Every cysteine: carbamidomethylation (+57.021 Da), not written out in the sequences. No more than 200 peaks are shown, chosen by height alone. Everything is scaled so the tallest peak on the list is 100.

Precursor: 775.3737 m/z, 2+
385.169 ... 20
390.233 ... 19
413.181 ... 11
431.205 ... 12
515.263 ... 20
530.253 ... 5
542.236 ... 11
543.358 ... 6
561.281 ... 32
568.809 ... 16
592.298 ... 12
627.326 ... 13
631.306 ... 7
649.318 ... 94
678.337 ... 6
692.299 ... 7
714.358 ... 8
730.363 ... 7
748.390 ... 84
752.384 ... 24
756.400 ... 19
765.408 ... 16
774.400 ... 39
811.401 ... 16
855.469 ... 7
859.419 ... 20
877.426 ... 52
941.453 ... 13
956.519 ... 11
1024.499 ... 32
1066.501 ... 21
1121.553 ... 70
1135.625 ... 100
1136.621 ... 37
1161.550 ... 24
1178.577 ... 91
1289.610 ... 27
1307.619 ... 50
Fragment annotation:
  390.233 y4
  561.281 y11 2+
  592.298 y6
  631.306 y7-H2O
  649.318 y7
  748.390 y8
  859.419 y9-H2O
  877.426 y9
  1024.499 y10
  1121.553 y11
  1161.550 y12-NH3
  1178.577 y12
  1289.610 y13-H2O
  1307.619 y13
Top candidate: EIEGPFEVGSDGSVK, probability 99%
Precursor mass error: +1.3 ppm
Share of listed intensity explained: 58%
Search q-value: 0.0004
Measured neutral mass: 1548.733 Da
Peptide ends: one end was not made by the enzyme
Order not shown by the fragments: E1-I2, S10-D11, G12-K15

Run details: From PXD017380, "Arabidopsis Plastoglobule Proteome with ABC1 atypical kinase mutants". The sample under study is from Arabidopsis thaliana. Conditions of this sample: strain: Col-0; time: 2.5 weeks growth; medium: soil, 16 hour photoperiod. The digestion used trypsin. The data come from Q Exactive.